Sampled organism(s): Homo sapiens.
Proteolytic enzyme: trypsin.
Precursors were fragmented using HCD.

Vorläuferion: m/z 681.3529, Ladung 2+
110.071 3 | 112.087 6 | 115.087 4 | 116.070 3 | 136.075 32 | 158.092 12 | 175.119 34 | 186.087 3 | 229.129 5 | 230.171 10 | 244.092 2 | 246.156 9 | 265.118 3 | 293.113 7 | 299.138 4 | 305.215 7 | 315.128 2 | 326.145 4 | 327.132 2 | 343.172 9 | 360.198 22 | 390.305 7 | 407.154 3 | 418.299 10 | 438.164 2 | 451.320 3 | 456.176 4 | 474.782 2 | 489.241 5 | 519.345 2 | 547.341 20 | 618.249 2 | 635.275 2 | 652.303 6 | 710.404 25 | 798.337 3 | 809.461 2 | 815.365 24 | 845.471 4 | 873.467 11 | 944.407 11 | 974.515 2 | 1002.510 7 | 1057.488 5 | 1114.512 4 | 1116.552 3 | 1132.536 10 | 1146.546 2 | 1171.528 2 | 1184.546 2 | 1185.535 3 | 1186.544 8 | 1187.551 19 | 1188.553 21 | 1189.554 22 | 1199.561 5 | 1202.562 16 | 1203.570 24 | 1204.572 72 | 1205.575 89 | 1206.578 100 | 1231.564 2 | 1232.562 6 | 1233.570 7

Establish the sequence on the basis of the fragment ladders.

Charge 2+ and m/z 681.3529 put the neutral mass of the precursor at 1360.691 Da.

y series (read from the C-terminus; start 19.018, water plus a proton):
y1 175.119: +156.101 = R
y2 246.156: +71.037 = A
y3 360.198: +114.042 = N
y4 489.241: +129.043 = E
y5 652.303: +163.062 = Y
y6 815.365: +163.062 = Y
y7 944.407: +129.042 = E
Going from the last y ion to the whole peptide (MH+): 417.29 = L/I with the terminal +304.21

Here is the b series, read from the N-terminus and starting from a proton (1.007):
b1 418.299: +417.292 = L/I with the terminal +304.21
b2 547.341: +129.042 = E
b3 710.404: +163.063 = Y
b4 873.467: +163.063 = Y
b5 1002.510: +129.043 = E
b6 1116.552: +114.042 = N
Beyond the last b ion, up to the whole peptide (MH+, less water): 227.14 = perhaps A + R, or L/I + N, or Q + V (order unknown)

Peptide match [TMTpro]-LEYYENAR; calc. mass 1360.695 Da. Caveat: nothing in these steps tells L from I.

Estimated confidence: firm
Fragment matches: 175.119 y(1), 246.156 y(2), 360.198 y(3), 489.241 y(4), 652.303 y(5), 815.365 y(6), 944.407 y(7), 418.299 b(1), 547.341 b(2), 710.404 b(3), 873.467 b(4), 1002.510 b(5), 1116.552 b(6), 158.092 y(1)-NH3, 229.129 y(2)-NH3, 343.172 y(3)-NH3, 635.275 y(5)-NH3, 798.337 y(6)-NH3, 390.305 a(1), 519.345 a(2), 845.471 a(4), 974.515 a(5), 315.128 internal-ENA, 407.154 internal-YEN, 438.164 internal-EYY-H2O, 456.176 internal-EYY, 112.087 imm R-NH3, 136.075 imm Y, 305.215 whole tag